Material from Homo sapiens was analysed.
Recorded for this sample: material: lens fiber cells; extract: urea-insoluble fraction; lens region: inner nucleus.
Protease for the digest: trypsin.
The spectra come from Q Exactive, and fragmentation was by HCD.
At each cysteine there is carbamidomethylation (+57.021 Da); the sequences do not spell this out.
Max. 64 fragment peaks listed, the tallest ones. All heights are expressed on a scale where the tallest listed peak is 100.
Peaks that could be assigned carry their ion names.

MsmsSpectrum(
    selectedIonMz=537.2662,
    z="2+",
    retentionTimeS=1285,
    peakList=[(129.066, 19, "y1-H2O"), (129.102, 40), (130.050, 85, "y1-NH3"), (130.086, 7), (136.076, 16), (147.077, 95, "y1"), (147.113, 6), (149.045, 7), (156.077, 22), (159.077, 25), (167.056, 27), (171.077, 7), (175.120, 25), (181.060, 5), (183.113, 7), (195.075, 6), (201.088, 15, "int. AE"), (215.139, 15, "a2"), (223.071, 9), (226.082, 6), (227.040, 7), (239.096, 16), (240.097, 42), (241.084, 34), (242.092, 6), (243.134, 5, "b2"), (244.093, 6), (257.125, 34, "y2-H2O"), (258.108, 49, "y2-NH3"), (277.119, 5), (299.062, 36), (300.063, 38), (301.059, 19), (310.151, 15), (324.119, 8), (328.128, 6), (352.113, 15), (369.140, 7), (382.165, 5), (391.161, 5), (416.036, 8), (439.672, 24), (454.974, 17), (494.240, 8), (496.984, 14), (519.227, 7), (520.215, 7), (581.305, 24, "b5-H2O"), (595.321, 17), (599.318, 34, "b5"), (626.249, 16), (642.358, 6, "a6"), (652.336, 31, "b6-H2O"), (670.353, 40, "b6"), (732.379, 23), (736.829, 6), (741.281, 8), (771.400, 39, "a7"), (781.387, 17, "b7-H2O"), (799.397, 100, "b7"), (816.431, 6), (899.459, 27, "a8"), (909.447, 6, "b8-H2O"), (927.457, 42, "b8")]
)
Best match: EIRAEAEQQ
P(correct): 0.99
Monoisotopic mass: 1072.5149 Da | Error: +2.7 ppm | Matched intensity: 51% | Cleavages seen: 5 of 8 | Taxon: Homo sapiens | Observed mass: 1072.518 Da | Termini: one end was not made by the enzyme | Residues the ladder does not order: E1-I2, R3-E5